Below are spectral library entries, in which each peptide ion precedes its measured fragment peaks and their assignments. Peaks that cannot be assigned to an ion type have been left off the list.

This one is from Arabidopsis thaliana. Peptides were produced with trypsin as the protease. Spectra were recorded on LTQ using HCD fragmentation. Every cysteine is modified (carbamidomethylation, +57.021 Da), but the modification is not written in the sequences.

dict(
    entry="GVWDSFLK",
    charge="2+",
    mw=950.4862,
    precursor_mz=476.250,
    peaks=[(120.081, 8105, "F immonium"), (129.102, 10000, "a2"), (130.086, 1334, "y1-NH3"), (147.113, 2705, "y1"), (157.097, 1501, "b2"), (159.091, 3210, "W immonium"), (260.197, 2642, "y2"), (389.691, 2468, "y6-NH3 2+"), (494.297, 1105, "y4"), (609.322, 1638, "y5"), (795.402, 2908, "y6")]
)
Reliability: very strong, 99%

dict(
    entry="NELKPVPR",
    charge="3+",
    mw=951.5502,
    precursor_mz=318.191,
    peaks=[(102.055, 528, "E immonium"), (136.589, 645, "y2 2+"), (158.091, 497, "y1-NH3"), (175.119, 4985, "y1"), (216.097, 532, "a2"), (234.650, 505, "y4 2+"), (255.143, 969, "y2-NH3"), (272.171, 10000, "y2"), (298.696, 467, "y5 2+"), (468.292, 4243, "y4")]
)
Reliability: very strong, 98%